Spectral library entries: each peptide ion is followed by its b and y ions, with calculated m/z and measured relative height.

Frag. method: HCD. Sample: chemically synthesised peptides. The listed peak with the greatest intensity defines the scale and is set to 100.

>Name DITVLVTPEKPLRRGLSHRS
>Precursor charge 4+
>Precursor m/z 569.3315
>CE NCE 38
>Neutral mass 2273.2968
      Mass  Abundance Annotation
--------------------------------
   106.050          8         y1
   229.118         40         b2
   262.151          2         y2
   330.166         23         b3
   399.210          2         y3
   406.728          3       y7++
   429.234          4         b4
   479.280          2     y12+++
   511.630         58     y13+++
   542.318          2         b5
   545.313         62     y14+++
   578.336         54     y15+++
   589.847          5      y10++
   616.031        100     y16+++
   649.053         28     y17+++
   653.884         13      b12++
   656.347          6         y6
   682.736         29     y18+++
   718.416          3      y12++
   766.942         42      y13++
   817.466         20      y14++
   867.000         16      y15++
   923.542         14      y16++
//

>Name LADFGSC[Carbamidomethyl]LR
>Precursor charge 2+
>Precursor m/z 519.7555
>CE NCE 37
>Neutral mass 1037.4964
      Mass  Abundance Annotation
--------------------------------
   175.119         22         y1
   185.128         40         b2
   288.203          5         y2
   300.155         30         b3
   370.181          2       y6++
   448.234          8         y3
   535.266         16         y4
   592.287         91         y5
   739.356         92         y6
   854.383        100         y7
   925.420         45         y8
//

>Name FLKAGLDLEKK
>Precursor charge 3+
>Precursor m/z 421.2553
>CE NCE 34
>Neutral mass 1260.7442
      Mass  Abundance Annotation
--------------------------------
   147.113         39         y1
   259.171         19       y4++
   261.160         13         b2
   275.208         63         y2
   316.684          9       y5++
   373.216          6       b7++
   401.737          5       y7++
   404.250         33         y3
   437.256         11       y8++
   460.292          9         b4
   501.303         48       y9++
   517.334         52         y4
   557.845         17      y10++
   630.397          6         b6
   632.361         56         y5
   745.424         29         b7
   802.467         43         y7
   873.504        100         y8
  1001.599          3         y9
//

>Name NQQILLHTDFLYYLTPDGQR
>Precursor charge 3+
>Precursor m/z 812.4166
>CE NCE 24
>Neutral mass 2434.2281
      Mass  Abundance Annotation
--------------------------------
   175.119          2         y1
   243.109         10         b2
   286.643         10       y5++
   337.167          8       y6++
   360.199         14         y3
   371.167          8         b3
   393.709          1       y7++
   475.226          3         y4
   484.251          5         b4
   532.280          8       b9++
   556.772          4       y9++
   572.279        100         y5
   605.814         25      b10++
   662.356         29      b11++
   673.326         90         y6
   686.848          2      y11++
   710.420          3         b6
   743.888         42      b12++
   786.410         57         y7
   825.420         22      b13++
   847.478          1         b7
   863.415          2      y14++
   881.962          4      b14++
   932.486         10      b15++
   949.474         43         y8
   976.499          3      y16++
  1033.041          3      y17++
  1063.553          4         b9
  1097.071          7      y18++
  1112.537         21         y9
  1210.621         11        b10
  1225.621          2        y10
  1323.706         23        b11
  1372.690          1        y11
  1486.769         12        b12
  1649.832          3        b13
  1762.916          1        b14
//

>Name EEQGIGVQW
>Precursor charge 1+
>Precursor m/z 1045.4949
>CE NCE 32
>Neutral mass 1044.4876
      Mass  Abundance Annotation
--------------------------------
   205.097          9         y1
   259.092         40         b2
   333.156         87         y2
   387.151         44         b3
   432.224          7         y3
   444.173        100         b4
   489.246          9         y4
   557.257         31         b5
   602.330         18         y5
   614.278         38         b6
   659.351          4         y6
   713.346         31         b7
   787.410         11         y7
   841.405          7         b8
//

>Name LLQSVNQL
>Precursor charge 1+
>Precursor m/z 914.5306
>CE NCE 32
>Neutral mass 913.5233
      Mass  Abundance Annotation
--------------------------------
   132.102         10         y1
   227.175         65         b2
   260.160         63         y2
   355.234        100         b3
   374.203         50         y3
   442.266         74         b4
   541.334         18         b5
   560.304         10         y5
   655.377         57         b6
   688.362          9         y6
   783.436         31         b7
//

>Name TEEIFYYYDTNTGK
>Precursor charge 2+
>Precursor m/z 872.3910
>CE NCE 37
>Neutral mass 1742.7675
      Mass  Abundance Annotation
--------------------------------
   147.113          3         y1
   204.134         11         y2
   231.098        100         b2
   305.182         19         y3
   360.140         74         b3
   419.225         18         y4
   473.224          6         b4
   520.273         27         y5
   635.299         18         y6
   798.363         18         y7
   961.426         15         y8
  1124.490         10         y9
  1271.558          7        y10
//

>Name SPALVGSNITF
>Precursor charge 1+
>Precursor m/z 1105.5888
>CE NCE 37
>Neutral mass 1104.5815
      Mass  Abundance Annotation
--------------------------------
   166.086          1         y1
   185.092         24         b2
   256.129        100         b3
   267.134          3         y2
   369.213         39         b4
   468.282         10         b5
   525.303          4         b6
   612.335          2         b7
   726.378          2         b8
//